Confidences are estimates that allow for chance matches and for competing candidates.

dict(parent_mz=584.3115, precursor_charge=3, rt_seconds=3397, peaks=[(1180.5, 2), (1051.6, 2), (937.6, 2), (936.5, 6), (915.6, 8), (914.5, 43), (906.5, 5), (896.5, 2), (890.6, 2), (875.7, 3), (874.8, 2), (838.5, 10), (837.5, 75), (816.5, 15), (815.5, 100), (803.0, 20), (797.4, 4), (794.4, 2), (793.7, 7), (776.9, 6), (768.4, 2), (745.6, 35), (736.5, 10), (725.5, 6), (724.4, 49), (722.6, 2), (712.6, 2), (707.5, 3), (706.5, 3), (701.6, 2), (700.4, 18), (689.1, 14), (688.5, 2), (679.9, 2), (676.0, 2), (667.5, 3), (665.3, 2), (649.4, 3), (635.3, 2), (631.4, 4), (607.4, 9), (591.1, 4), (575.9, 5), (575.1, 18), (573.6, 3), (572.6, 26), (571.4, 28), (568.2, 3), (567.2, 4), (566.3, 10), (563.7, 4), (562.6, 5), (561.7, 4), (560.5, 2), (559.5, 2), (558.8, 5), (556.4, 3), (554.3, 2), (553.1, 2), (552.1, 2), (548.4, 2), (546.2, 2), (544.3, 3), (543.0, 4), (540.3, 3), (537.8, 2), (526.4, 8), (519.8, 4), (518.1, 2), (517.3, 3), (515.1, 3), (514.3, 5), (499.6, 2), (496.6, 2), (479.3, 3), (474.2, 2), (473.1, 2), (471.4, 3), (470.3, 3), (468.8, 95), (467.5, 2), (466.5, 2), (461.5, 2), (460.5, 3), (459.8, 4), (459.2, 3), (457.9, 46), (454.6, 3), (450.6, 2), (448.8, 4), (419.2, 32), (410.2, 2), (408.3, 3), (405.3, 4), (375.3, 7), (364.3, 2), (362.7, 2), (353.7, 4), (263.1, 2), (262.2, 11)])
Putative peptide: HLIDSTGIVDEPVLDK - 99%
Modifications: none
Monoisotopic mass: 1749.9149 Da
Mass error: -1.3 ppm
Cleavages seen: 12 of 15
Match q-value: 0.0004
Species: Bacteroides thetaiotaomicron
Precursor neutral mass: 1749.913 Da
Stretches of unproven order: H1-I3, P12-V13
Fragment matches: {"y2": 262.2, "y3": 375.3, "y5": 571.4, "y6": 700.4, "y7": 815.5, "y8": 914.5, "y8^2+": 457.9, "y9^2+": 514.3, "y10^2+": 543.0, "b3": 364.3, "b4": 479.3, "b5": 566.3, "b6": 667.5, "b7": 724.4, "b8": 837.5, "b8^2+": 419.2, "b9": 936.5, "b9^2+": 468.8, "b10": 1051.6, "b10^2+": 526.4, "b13^2+": 689.1, "b14^2+": 745.6, "b15^2+": 803.0, "y5-NH3": 554.3, "y7-H2O": 797.4, "b6-H2O": 649.4, "b14-H2O^2+": 736.5, "b5 isotope": 567.2, "y6 isotope": 701.6, "b7 isotope": 725.5, "y7 isotope": 816.5, "b8 isotope": 838.5, "y8 isotope": 915.6, "b9 isotope": 937.6}

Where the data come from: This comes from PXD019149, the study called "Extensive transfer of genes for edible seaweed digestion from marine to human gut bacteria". Sampled organism(s): Bacteroides thetaiotaomicron. The sample: strain: 3731. Digestion of the proteins employed trypsin. Tandem mass spectra were obtained on LTQ Orbitrap Classic by means of CID fragmentation. Fragment masses are of low resolution, good to about 0.5 m/z.